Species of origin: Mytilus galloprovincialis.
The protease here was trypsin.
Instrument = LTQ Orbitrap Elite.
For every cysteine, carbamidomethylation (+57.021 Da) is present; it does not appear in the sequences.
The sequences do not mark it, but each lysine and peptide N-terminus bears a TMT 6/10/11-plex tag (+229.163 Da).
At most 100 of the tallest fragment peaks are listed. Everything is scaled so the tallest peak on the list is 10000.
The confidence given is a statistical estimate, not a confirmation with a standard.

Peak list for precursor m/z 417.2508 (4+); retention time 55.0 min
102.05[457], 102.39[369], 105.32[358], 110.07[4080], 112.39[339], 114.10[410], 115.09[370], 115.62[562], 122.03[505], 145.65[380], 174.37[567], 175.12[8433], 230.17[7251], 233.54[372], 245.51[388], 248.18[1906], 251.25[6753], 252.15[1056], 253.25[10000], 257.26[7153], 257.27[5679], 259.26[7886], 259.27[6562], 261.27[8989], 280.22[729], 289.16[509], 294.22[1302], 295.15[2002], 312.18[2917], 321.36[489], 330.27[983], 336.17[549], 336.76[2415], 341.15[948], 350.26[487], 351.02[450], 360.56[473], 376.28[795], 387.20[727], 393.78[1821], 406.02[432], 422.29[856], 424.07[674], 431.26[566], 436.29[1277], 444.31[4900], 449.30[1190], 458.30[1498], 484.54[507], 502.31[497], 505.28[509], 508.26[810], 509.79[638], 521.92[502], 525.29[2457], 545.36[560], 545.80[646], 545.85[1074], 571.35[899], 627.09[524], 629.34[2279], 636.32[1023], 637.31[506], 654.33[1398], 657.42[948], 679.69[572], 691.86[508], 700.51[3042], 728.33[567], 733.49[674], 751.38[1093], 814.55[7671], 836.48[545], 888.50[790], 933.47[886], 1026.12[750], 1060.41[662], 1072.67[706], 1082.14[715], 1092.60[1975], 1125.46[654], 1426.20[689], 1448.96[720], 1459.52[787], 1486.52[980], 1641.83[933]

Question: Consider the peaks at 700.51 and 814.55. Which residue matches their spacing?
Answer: Here the gap is 114.04, a match for asparagine (N) with its residue mass of 114.04.

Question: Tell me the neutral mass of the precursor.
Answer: 1664.974 Da = 4 × (m/z − 1.00728).

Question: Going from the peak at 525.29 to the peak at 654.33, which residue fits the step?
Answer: The gap amounts to 129.04; the matching residue is glutamate (E) at residue mass 129.04.

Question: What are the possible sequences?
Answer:
1. KINTPENVHR (confident)

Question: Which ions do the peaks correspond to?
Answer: 102.05 E immonium | 110.07 H immonium | 175.12 y(1) | 230.17 whole tag | 294.22 b(1)^2+ | 295.15 y(2)-NH3 | 312.18 y(2) | 341.15 internal PEN | 449.30 b(4)-H2O^2+ | 458.30 b(4)^2+ | 508.26 y(4)-NH3 | 525.29 y(4) | 571.35 b(6)^2+ | 636.32 y(5)-H2O | 637.31 y(5)-NH3 | 654.33 y(5) | 700.51 b(2) | 751.38 y(6) | 814.55 b(3)

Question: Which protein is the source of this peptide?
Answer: Structural maintenance of chromosome 4 (MGAL_10B012263, A0A8B6ED05), residues 521 to 530.

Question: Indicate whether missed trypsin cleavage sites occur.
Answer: Uncut after K1; total 1.